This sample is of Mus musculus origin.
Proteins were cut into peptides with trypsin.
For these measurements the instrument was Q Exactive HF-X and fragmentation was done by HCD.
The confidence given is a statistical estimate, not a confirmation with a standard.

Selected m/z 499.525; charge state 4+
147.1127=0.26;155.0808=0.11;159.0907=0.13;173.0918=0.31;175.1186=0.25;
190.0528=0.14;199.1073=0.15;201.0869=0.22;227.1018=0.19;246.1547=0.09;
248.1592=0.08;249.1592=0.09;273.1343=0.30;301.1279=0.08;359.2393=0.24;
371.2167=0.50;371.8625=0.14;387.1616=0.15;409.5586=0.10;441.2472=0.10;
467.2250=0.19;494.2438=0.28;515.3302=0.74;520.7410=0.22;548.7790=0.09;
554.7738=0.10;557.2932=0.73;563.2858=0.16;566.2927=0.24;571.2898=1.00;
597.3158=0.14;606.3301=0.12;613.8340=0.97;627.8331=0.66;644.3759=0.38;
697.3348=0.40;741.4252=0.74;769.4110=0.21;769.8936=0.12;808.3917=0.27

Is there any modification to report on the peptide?
No, there is none to report.

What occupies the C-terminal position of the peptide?
The residue is arginine (R).

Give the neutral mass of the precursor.
Subtract 1.00728 from the m/z and multiply the result by 4: 1994.071 Da.

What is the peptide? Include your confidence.
RDDKERPPFIPEGVIAR (99%)

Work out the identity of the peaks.
- b(9)++, 571.2898
- y(7)+, 741.4252
- y(5)+, 515.3302
- b(10)++, 627.8331
- y(7)++, 371.2167
- y(6)+, 644.3759
- y(1)+, 175.1186
- y(3)+, 359.2393
- PE internal, 227.1018
- PE-CO internal, 199.1073
- b(3)+, 387.1616
- y(2)+, 246.1547

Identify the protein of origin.
GTP-binding protein 4 (Gtpbp4, Q99ME9), residues 368 to 384.

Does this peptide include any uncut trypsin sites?
The chain stayed uncut after R1 and K4, which makes 2.

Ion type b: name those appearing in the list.
b3, b9 and b10.